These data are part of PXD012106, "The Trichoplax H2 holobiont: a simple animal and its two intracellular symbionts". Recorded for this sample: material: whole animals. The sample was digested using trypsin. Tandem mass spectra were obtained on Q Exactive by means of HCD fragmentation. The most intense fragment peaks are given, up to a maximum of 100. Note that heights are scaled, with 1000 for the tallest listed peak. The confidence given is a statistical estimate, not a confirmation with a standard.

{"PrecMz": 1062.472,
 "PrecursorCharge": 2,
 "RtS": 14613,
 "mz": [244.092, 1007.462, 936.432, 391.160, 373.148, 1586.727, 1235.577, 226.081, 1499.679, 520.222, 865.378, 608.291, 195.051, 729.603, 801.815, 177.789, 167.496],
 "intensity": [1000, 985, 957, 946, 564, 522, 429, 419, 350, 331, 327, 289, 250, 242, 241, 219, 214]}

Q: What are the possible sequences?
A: ENFFSTYDIAAQEDTTGSK
How sure: 0.99
Could also be: none in contention

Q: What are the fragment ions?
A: 226.081 [b2-H2O]; 244.092 [b2]; 373.148 [b3-H2O]; 391.160 [b3]; 520.222 [b4-H2O]; 608.291 [y6]; 865.378 [y8]; 936.432 [y9]; 1007.462 [y10]; 1235.577 [y12]; 1499.679 [y14]; 1586.727 [y15]

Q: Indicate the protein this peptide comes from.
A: SH3 domain-containing protein (TRIADDRAFT_59818, B3S6I6, Trichoplax adhaerens), residues 1413 to 1431.

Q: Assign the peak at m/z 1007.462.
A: It is y10 at m/z 1007.462: the last 10 residues (AAQEDTTGSK), charge 1+.